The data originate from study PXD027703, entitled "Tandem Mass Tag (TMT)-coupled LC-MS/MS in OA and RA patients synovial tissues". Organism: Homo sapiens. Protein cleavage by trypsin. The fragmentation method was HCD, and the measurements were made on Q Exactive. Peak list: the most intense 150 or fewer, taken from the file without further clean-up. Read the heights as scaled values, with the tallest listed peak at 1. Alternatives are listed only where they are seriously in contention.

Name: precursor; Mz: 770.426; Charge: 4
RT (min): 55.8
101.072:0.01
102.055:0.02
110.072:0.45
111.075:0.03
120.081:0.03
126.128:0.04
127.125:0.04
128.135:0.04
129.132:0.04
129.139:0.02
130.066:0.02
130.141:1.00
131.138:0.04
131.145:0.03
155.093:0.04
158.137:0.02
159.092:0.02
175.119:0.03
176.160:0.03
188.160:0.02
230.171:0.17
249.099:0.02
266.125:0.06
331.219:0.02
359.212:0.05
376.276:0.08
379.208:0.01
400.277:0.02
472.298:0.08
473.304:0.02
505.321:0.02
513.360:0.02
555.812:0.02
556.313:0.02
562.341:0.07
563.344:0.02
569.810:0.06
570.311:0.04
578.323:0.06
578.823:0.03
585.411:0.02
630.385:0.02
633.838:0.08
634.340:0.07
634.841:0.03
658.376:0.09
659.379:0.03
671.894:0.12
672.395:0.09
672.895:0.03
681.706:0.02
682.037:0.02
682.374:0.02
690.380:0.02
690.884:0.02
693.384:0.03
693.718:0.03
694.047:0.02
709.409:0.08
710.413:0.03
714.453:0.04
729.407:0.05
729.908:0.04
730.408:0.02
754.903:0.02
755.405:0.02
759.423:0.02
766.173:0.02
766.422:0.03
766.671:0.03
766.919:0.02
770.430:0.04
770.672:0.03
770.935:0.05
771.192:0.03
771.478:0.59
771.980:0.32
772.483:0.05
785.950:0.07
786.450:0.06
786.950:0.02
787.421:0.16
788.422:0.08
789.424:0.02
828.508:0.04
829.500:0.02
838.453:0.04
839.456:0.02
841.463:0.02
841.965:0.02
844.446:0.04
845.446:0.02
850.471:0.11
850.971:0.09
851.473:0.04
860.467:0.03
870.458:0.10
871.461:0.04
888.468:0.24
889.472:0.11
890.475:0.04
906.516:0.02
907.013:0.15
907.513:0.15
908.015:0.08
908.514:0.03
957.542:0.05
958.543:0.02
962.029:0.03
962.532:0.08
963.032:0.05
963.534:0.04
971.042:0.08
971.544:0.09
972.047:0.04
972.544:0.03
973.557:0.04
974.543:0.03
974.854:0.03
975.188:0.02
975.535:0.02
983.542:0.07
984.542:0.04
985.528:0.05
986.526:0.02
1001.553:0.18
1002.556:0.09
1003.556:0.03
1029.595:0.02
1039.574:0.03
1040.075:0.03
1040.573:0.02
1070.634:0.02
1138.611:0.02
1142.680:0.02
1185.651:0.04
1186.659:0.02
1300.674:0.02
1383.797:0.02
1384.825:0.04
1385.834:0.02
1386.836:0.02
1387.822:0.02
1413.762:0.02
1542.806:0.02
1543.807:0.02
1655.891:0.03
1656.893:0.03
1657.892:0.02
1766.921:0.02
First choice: (+229.16)-ELWETLHQLEIDK(+229.16)FEFGEK(+229.16) 0.99
Modifications: a TMT 6/10/11-plex tag on the N-terminus, a TMT 6/10/11-plex tag on K13 and a TMT 6/10/11-plex tag on K19
Molecular formula: C135[13C]12H223N28[15N]3O40
Calculated monoisotopic mass: 3077.6682 Da
Bonds covered: 18 of 18
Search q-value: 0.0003
Order not fixed by the main ion series: none
Assignments: 101.072: immonium Q, 102.055: immonium E, 110.072: immonium H, 111.075: immonium H isotope, 120.081: immonium F, 126.128: reporter, 127.125: reporter, 128.135: reporter, 129.132: reporter, 129.139: reporter, 130.141: reporter, 131.138: reporter, 131.145: reporter, 159.092: immonium W, 230.171: whole tag, 266.125: int(HQ), 331.219: a1, 359.212: b1, 376.276: y1, 379.208: int(LHQ), 472.298: b2, 473.304: b2 isotope, 505.321: y2, 562.341: y3, 563.344: y3 isotope, 569.810: b7^2, 570.311: b7^2 isotope, 630.385: a3, 633.838: b8^2, 634.340: b8^2 isotope, 634.841: b8^2 2nd isotope, 658.376: b3, 659.379: b3 isotope, 671.894: y7^2, 672.395: y7^2 isotope, 672.895: y7^2 2nd isotope, 690.380: b9^2, 690.884: b9^2 isotope, 693.384: y13^3, 693.718: y13^3 isotope, 694.047: y13^3 2nd isotope, 709.409: y4, 710.413: y4 isotope, 729.407: y8^2, 729.908: y8^2 isotope, 730.408: y8^2 2nd isotope, 754.903: b10^2, 755.405: b10^2 isotope, 759.423: a4, 766.173: precursor-17^4, 766.422: precursor-17^4 isotope, 766.671: precursor-17^4 2nd isotope, 766.919: precursor-17^4 3rd isotope, 770.430: precursor^4, 785.950: y9^2, 786.450: y9^2 isotope, 786.950: y9^2 2nd isotope, 787.421: b4, 788.422: b4 isotope, 789.424: b4 2nd isotope, 838.453: y5, 839.456: y5 isotope, 841.463: y10-18^2, 841.965: y10-18^2 isotope, 850.471: y10^2, 850.971: y10^2 isotope, 851.473: y10^2 2nd isotope, 860.467: a5, 870.458: b5-18, 871.461: b5-18 isotope, 888.468: b5, 889.472: b5 isotope, 890.475: b5 2nd isotope, 907.013: y11^2, 907.513: y11^2 isotope, 908.015: y11^2 2nd isotope, 908.514: y11^2 3rd isotope, 962.029: y12-18^2, 962.532: y12-17^2, 963.032: y12-17^2 isotope, 963.534: y12-17^2 2nd isotope, 971.042: y12^2, 971.544: y12^2 isotope, 972.047: y12^2 2nd isotope, 972.544: y12^2 3rd isotope, 973.557: a6, 983.542: b6-18, 984.542: b6-18 isotope, 985.528: y6, 986.526: y6 isotope, 1001.553: b6, 1002.556: b6 isotope, 1003.556: b6 2nd isotope, 1039.574: y13^2, 1040.075: y13^2 isotope, 1040.573: y13^2 2nd isotope, 1138.611: b7, 1185.651: b15^2